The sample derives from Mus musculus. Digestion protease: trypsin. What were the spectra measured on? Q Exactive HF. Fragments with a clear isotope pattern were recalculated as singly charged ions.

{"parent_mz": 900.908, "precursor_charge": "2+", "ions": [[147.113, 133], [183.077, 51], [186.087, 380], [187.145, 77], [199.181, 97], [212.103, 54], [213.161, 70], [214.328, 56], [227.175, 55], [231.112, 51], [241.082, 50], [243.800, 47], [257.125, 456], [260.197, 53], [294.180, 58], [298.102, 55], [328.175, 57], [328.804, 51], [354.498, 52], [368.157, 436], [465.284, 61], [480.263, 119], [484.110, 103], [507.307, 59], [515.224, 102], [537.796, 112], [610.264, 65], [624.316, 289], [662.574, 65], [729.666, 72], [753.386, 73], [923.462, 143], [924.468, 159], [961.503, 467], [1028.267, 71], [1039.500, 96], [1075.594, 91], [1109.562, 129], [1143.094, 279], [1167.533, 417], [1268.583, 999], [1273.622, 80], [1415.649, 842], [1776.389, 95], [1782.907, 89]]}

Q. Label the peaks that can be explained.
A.
- y1, 147.113
- b2-H2O, 183.077
- int(GQ), 186.087
- int(AGQ), 257.125
- y2, 294.180
- b4-H2O, 368.157
- y3, 480.263
- b5-H2O, 515.224
- y5, 624.316
- y8, 923.462
- y8 isotope, 924.468
- y10, 1167.533
- y11, 1268.583
- y12, 1415.649

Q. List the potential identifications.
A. EAGQFTEDGELGSWFK
ID confidence: 0.99

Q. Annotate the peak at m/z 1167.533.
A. Peak m/z 1167.533 -> y10: the last 10 residues (EDGELGSWFK), charge 1+.

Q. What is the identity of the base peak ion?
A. Ion y11 is the peak at m/z 1268.583: the last 11 residues (TEDGELGSWFK), charge 1+.

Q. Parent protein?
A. Nuclear RNA export factor 7 (Nxf7, Q80SZ6), residues 109 to 124.